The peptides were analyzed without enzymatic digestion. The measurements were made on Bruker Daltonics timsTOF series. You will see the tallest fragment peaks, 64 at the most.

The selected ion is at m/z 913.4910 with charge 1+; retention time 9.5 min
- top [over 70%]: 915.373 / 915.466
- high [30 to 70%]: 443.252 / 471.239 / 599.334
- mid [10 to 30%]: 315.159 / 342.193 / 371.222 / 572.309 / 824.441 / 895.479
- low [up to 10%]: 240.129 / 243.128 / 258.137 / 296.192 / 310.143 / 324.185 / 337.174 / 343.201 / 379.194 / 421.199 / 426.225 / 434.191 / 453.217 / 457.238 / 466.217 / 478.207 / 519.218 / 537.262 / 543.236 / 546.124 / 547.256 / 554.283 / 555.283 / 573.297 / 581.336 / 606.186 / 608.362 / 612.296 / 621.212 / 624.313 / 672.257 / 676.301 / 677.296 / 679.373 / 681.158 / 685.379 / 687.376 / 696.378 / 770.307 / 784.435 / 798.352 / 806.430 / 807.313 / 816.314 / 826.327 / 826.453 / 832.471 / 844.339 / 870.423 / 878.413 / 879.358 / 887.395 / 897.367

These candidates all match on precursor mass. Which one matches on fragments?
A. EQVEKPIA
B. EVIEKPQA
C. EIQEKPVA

Answer: B
The b and y ions that match come to 2 for A, 10 for B and 3 for C.

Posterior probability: 99%
Fragment annotation:
- int EK-H2O, 240.129
- int IE, 243.128
- int EK, 258.137
- y3+, 315.159
- b3+, 342.193
- b3+ isotope, 343.201
- int IEK, 371.222
- y4-NH3+, 426.225
- y4+, 443.252
- b4-H2O+, 453.217
- b4+, 471.239
- y5-H2O+, 554.283
- y5-NH3+, 555.283
- y5+, 572.309
- b5-H2O+, 581.336
- b5+, 599.334
- b6-NH3+, 679.373
- y6+, 685.379
- b6+, 696.378
- y7+, 784.435
- b7-H2O+, 806.430
- b7+, 824.441
- parent-H2O+, 895.479